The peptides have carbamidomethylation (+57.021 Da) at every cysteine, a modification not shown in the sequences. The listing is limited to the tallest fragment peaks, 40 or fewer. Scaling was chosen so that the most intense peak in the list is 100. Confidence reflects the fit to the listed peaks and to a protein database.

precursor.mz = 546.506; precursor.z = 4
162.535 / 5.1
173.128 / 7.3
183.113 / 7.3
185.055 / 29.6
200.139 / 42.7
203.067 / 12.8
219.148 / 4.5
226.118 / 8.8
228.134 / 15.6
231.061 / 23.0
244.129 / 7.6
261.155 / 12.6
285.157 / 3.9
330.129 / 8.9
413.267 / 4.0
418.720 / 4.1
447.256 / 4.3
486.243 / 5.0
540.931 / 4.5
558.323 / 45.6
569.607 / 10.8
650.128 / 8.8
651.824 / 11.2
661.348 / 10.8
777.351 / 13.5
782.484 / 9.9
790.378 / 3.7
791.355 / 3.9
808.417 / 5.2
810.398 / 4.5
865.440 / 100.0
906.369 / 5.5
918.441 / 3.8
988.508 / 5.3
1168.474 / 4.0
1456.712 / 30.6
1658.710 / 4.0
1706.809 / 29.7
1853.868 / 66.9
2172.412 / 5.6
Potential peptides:
1. DDVFSYHQQFDDKPSLNK: 0.90
Modified residues: none
Monoisotopic mass: 2181.9967 Da
Cleavages seen: 7 of 17
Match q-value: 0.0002
Protein: ubiquitinyl hydrolase 1 (LOC113050112, A0A6P6KBS6)
Order taken from the database: H7-K13, P14-L16, N17-K18
Identified fragments:
ion	m/z
y2	261.155
y5	558.323
y12	1456.712
y12^3	486.243
y13^2	810.398
y14	1706.809
y14^3	569.607
y15	1853.868
b2	231.061
b3	330.129
y2-NH3	244.129
y11-NH3^2	651.824
y15-H2O^2	918.441
a2	203.067
Probably mixed in: NLGFDVSVNK [z=2] - b2 228.134, b3 285.157, y4 447.256, y6 661.348, y7 808.417, y8 865.440

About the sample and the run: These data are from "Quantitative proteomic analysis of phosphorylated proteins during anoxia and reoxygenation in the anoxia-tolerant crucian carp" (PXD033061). The sample was obtained from Carassius carassius. The sample: material: brain; extract: phosphopeptides (TiO2 enrichment). Proteolysis: trypsin. The data come from Q Exactive.